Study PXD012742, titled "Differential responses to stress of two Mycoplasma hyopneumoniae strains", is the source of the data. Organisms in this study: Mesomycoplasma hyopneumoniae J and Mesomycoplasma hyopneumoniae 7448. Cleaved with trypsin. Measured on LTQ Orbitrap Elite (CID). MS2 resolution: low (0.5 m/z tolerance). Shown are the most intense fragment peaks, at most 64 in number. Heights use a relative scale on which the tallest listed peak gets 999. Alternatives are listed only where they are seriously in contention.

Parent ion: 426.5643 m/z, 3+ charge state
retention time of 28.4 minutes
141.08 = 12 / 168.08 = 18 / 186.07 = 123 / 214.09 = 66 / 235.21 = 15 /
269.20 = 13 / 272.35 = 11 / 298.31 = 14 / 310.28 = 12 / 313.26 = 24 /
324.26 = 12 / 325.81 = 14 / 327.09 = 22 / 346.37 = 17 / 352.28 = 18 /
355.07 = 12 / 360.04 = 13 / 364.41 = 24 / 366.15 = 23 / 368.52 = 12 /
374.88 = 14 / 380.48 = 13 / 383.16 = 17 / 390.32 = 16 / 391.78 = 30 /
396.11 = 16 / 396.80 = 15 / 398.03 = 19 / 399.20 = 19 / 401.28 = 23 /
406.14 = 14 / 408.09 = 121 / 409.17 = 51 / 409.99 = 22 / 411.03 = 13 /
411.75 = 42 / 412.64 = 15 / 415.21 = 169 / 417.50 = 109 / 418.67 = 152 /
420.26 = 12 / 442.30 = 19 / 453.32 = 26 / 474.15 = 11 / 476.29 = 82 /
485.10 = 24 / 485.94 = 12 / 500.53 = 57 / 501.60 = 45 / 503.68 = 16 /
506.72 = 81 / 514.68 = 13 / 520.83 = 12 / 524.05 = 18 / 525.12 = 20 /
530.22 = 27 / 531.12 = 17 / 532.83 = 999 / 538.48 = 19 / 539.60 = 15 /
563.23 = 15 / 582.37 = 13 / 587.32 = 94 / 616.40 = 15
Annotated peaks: 186.07 is a2; 214.09 is b2; 327.09 is b3; 418.67 is y6(2+); 476.29 is y7(2+); 532.83 is y8(2+)
Peptide candidates:
#1 NVLDFRFNPR | 0.95
Molecular formula: C58H88N18O15; Precursor error: +2.7 ppm; Intensity explained: 48%; Taxon: Mesomycoplasma hyopneumoniae; Observed mass: 1276.671 Da